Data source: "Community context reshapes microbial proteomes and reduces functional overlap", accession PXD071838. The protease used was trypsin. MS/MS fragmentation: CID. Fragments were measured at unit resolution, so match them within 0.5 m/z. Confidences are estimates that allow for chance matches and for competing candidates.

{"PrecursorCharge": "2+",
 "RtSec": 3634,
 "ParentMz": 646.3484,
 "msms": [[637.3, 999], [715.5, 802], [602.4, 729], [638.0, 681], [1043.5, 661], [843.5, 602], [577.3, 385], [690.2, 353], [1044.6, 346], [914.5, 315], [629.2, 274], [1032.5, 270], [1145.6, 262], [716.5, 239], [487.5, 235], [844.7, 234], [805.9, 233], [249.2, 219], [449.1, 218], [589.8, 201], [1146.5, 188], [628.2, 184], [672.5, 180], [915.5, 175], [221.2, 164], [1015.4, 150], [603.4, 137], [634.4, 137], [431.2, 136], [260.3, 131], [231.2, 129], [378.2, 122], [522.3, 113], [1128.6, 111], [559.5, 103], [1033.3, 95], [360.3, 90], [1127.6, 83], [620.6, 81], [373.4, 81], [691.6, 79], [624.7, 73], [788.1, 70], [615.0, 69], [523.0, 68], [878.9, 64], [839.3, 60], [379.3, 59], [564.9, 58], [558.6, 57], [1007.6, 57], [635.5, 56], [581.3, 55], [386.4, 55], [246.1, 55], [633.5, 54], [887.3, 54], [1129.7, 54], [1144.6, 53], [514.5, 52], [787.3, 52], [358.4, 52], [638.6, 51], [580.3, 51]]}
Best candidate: FTEAQLDNILK
Est. probability: 0.99
Theoretical neutral mass: 1290.6820 Da
Bonds covered: 10 of 10
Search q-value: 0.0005
Order taken from the database: none
Peaks accounted for: 221.2 -> a2; 231.2 -> b2-18; 249.2 -> b2; 260.3 -> y2; 358.4 -> y6(2+); 360.3 -> b3-18; 373.4 -> y3; 378.2 -> b3; 431.2 -> b4-18; 449.1 -> b4; 487.5 -> y4; 522.3 -> y9(2+); 577.3 -> b5; 602.4 -> y5; 603.4 -> y5 13C; 637.3 -> parent-18(2+); 690.2 -> b6; 715.5 -> y6; 716.5 -> y6 13C; 787.3 -> b7-18; 843.5 -> y7; 844.7 -> y7 13C; 914.5 -> y8; 915.5 -> y8 13C; 1015.4 -> b9-17; 1032.5 -> b9; 1033.3 -> b9 13C; 1043.5 -> y9; 1044.6 -> y9 13C; 1127.6 -> b10-18 or y10-17; 1128.6 -> b10-17; 1129.7 -> b10-17 13C; 1144.6 -> y10; 1145.6 -> b10; 1146.5 -> b10 13C